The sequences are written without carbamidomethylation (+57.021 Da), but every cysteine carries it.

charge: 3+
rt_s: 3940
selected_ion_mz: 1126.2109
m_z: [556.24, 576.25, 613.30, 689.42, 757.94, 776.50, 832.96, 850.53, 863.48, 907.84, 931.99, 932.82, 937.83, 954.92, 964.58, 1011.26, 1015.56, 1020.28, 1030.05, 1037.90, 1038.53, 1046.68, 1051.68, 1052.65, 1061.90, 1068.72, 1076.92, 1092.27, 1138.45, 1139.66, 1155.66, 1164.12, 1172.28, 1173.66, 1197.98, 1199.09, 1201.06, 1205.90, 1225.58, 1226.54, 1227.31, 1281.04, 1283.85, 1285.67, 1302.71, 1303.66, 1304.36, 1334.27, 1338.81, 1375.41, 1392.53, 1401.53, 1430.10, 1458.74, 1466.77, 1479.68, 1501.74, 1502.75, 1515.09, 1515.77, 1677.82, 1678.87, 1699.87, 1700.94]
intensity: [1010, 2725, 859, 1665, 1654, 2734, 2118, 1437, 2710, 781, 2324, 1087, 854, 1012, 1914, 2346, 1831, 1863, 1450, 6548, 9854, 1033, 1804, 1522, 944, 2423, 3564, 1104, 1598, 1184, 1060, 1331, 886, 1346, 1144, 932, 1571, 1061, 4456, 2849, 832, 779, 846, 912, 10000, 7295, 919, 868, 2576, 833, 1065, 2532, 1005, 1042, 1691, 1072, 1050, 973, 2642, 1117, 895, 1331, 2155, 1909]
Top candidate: FSPIQESRDLEPDYPTYLSSSTSSIGGISSR
Confidence in the match: confident, 99%
Calculated monoisotopic mass: 3375.6107 Da
Mass error: +0.1 ppm
Cleavages seen: 14 of 30
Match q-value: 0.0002
From protein: Protein piccolo (Pclo, Q9QYX7)
Taxon: Mus musculus
Precursor neutral mass: 3375.611 Da
Stretches of unproven order: F1-I4, Q5-L10, P12-D13, P15-T16, G26-R31
Peak assignments: y6 at 576.25, y7 at 689.42, y8 at 776.50, y9 at 863.48, y10 at 964.58, y11 at 1051.68, y13 at 1225.58, y14 at 1338.81, y15 at 1501.74, y17 at 1699.87, y17 2+ at 850.53, y18 2+ at 931.99, y20 2+ at 1037.90, y27 2+ at 1466.77, b10 at 1173.66, b11 at 1302.71, b13 2+ at 757.94, b14 at 1677.82, b17 2+ at 1020.28, b18 2+ at 1076.92, b25 2+ at 1401.53, b10-H2O at 1155.66, b17-H2O 2+ at 1011.26, b11-NH3 or y24-H2O 2+ at 1285.67, y11 isotope at 1052.65, y13 isotope at 1226.54, b11 isotope at 1303.66, y15 isotope at 1502.75, y17 isotope at 1700.94

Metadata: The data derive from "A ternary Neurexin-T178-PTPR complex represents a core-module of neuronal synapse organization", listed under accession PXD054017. The study's record names Mus musculus and Rattus norvegicus. Sample details: material: brain membrane fraction; treatment: affinity purification with anti-NRX1A; method: Orbitrap Elite, CID top10. The proteins were cleaved with trypsin. Spectra were acquired by CID fragmentation. Fragment masses are of low resolution, good to about 0.5 m/z.